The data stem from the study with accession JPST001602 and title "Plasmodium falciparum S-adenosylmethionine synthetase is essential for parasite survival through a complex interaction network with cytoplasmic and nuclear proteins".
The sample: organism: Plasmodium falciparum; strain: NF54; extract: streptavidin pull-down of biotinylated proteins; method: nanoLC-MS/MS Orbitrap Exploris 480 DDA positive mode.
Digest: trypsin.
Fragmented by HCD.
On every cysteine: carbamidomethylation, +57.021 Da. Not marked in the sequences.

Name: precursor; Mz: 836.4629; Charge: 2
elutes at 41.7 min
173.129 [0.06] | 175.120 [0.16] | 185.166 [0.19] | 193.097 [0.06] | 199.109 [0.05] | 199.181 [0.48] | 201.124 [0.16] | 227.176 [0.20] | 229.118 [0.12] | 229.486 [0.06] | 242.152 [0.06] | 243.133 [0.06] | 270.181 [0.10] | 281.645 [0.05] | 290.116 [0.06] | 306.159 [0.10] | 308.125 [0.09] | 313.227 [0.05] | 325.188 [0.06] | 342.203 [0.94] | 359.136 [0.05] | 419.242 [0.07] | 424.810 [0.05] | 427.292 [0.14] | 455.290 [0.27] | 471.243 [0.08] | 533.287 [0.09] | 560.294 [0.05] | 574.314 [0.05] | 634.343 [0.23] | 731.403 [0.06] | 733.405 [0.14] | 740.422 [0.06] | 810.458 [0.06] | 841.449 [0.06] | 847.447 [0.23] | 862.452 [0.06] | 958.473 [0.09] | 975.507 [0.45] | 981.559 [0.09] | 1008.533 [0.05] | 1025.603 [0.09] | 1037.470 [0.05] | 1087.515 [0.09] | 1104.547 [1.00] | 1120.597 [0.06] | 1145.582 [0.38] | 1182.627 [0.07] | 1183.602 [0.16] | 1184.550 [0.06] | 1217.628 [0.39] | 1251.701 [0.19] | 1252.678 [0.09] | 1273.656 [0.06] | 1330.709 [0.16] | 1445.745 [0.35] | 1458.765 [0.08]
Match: LIDLLEQNVTNLMR (high)
Modifications: none | Chemical formula: C72H126N20O23S | Error: +5.2 ppm | Observed mass: 1670.911 Da
What each peak is: 173.129 int. VT-28, 175.120 y1, 199.181 a2, 201.124 int. VT, 227.176 b2, 229.118 int. ID, 243.133 int. LE, 306.159 y2, 342.203 b3, 419.242 y3, 427.292 a4, 455.290 b4, 471.243 int. DLLE, 533.287 y4, 733.405 y6, 847.447 y7, 958.473 y8-17, 975.507 y8, 1087.515 y9-17, 1104.547 y9, 1217.628 y10, 1330.709 y11, 1445.745 y12